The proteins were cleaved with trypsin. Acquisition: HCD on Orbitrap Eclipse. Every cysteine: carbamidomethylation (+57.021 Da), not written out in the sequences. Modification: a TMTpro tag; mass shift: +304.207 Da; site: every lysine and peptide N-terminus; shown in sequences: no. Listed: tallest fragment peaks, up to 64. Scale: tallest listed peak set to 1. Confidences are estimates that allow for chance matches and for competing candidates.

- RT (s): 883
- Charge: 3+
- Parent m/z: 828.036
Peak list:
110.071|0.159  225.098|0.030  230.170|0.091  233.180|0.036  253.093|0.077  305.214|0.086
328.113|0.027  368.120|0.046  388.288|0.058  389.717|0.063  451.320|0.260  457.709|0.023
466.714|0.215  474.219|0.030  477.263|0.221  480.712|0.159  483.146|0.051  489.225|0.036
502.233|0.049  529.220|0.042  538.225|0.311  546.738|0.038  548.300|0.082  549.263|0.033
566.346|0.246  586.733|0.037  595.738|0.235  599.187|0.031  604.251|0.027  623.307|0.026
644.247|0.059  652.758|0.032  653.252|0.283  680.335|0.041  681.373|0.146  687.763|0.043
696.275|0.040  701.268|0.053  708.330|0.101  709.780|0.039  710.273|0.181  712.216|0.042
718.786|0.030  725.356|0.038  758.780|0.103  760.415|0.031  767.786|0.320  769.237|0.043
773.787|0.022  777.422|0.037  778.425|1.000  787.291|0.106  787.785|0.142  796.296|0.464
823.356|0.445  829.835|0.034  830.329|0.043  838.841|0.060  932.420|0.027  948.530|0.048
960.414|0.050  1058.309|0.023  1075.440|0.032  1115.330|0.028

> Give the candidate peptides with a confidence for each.
GDACDHDDDNDGIPDDK, probability 99%

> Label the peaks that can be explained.
mz,ion
451.320,y1
566.346,y2
681.373,y3
778.425,y4
389.717,y4++
948.530,y6
477.263,b2
548.300,b3
708.330,b4
823.356,b5
960.414,b6
480.712,b6++
1075.440,b7
538.225,b7++
595.738,b8++
653.252,b9++
710.273,b10++
767.786,b11++
796.296,b12++
760.415,y4-H2O
529.220,b7-H2O++
586.733,b8-H2O++
644.247,b9-H2O++
701.268,b10-H2O++
758.780,b11-H2O++
787.291,b12-H2O++
787.785,b12-NH3++
680.335,a4
932.420,a6
225.098,DH-CO internal
253.093,DH internal
328.113,PDD internal
368.120,DHD internal
483.146,DHDD internal
110.071,imm. H
305.214,intact tag